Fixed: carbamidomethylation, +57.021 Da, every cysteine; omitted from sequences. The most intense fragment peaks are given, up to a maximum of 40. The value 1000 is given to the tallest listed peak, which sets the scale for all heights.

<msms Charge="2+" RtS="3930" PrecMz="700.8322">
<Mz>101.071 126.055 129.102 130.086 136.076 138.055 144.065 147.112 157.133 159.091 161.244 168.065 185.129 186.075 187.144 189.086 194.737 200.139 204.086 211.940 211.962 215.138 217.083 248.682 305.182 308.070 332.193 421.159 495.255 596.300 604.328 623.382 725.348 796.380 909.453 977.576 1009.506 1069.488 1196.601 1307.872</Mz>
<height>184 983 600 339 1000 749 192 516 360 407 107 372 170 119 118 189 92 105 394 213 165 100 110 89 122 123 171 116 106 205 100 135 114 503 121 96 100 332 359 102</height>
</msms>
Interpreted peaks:
147.112 → y1
332.193 → y3
495.255 → y4
596.300 → y5
725.348 → y6
796.380 → y7
909.453 → y8
185.129 → b2
1069.488 → b9
129.102 → y1-H2O
130.086 → y1-NH3
157.133 → a2
421.159 → internal-LM[Oxidation]C
101.071 → imm. Q
136.076 → imm. Y
Leading candidate: ALM[Oxidation]CLAETYGQK
Chance of being right: 0.99
Could also be: nothing close
Modifications: oxidation on M3; Elemental formula: C59H97N15O20S2; Intensity explained: 46%; Backbone bonds with an ion: 8 of 11; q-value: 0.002; Precursor neutral mass: 1399.650 Da

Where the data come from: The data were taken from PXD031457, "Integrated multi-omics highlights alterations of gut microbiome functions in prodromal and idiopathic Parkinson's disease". Digested with trypsin. Mass spectrometer: Q Exactive HF.